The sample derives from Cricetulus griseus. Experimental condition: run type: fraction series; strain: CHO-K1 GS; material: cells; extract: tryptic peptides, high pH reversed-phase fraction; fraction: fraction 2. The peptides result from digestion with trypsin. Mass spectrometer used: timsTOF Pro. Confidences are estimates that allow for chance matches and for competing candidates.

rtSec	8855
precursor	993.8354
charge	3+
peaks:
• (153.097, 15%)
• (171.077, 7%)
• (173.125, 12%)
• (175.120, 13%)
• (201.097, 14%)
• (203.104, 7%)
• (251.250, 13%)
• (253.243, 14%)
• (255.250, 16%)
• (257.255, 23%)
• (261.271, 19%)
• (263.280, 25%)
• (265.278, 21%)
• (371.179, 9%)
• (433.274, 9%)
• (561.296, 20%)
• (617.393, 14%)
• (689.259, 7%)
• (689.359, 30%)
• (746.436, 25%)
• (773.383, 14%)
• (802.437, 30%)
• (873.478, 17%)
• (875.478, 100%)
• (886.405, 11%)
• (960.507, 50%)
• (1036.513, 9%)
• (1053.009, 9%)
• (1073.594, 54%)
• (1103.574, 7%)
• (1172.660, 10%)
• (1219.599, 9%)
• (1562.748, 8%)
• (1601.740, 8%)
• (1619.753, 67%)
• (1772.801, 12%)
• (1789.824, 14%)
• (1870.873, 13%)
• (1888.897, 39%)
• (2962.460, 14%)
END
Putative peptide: (+304.21)-QLAEEPMDTDQGSTVLSAIQSEVAR (almost certain)
Modified residues: a TMTpro tag on the N-terminus
Chemical formula: C118[13C]7H208N32[15N]2O47S
Theoretical neutral mass: 2978.4827 Da
Precursor mass error: +0.5 ppm
Explained intensity: 65%
Neutral mass: 2978.484 Da
Fragment annotation: b5 = 875.478, b12 = 1619.753, y10 = 1073.594, y9 = 960.507, b15-H2O = 1888.897, y6 = 689.359, y7 = 802.437, b4 = 746.436, y5 = 561.296, y8 = 873.478, b3 = 617.393, b14-H2O = 1789.824, y1 = 175.120, y11 = 1172.660, y20++ = 1053.009, b1 = 433.274, b11 = 1562.748, b12-H2O = 1601.740, b7 = 1103.574